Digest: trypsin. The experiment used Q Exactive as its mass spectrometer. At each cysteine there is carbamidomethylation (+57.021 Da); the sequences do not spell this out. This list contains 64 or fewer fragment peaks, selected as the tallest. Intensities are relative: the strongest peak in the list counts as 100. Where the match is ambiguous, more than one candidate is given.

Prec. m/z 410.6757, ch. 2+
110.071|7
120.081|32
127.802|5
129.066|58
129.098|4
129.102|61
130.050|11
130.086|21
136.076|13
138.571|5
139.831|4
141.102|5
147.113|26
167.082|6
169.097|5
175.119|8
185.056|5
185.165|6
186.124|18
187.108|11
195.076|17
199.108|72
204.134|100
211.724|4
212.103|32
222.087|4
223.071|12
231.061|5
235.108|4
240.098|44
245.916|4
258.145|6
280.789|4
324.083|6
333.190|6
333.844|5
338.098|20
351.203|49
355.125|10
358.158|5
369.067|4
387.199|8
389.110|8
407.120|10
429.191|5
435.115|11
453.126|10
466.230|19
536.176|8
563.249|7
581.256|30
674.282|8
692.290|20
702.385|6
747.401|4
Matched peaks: [(204.134, "y2"), (129.102, "y1-H2O"), (351.203, "y3"), (240.098, "b2"), (120.081, "imm F"), (212.103, "a2"), (581.256, "y5"), (147.113, "y1"), (130.086, "y1-NH3"), (338.098, "b3-NH3"), (692.290, "y6-NH3"), (466.230, "y4"), (186.124, "y2-H2O"), (223.071, "b2-NH3"), (187.108, "y2-NH3"), (355.125, "b3"), (453.126, "b4-NH3"), (563.249, "y5-H2O"), (333.190, "y3-H2O"), (231.061, "internal-DD"), (222.087, "b2-H2O")]
Best hit: [-17.0265]-QQDDFGK
Probability correct: 0.99
Mods: cyclisation to pyroglutamate on the N-terminus
Elemental formula: C35H49N9O14
Calculated mass: 819.3399 Da
Mass error: -3.7 ppm
Matched intensity: 61%
Bonds covered: 5 of 6
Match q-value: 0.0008
Protein: Serotransferrin (TF, Q29443)
Residues: 630-636
Measured neutral mass: 819.337 Da
Residues the ladder does not order: Q1-Q2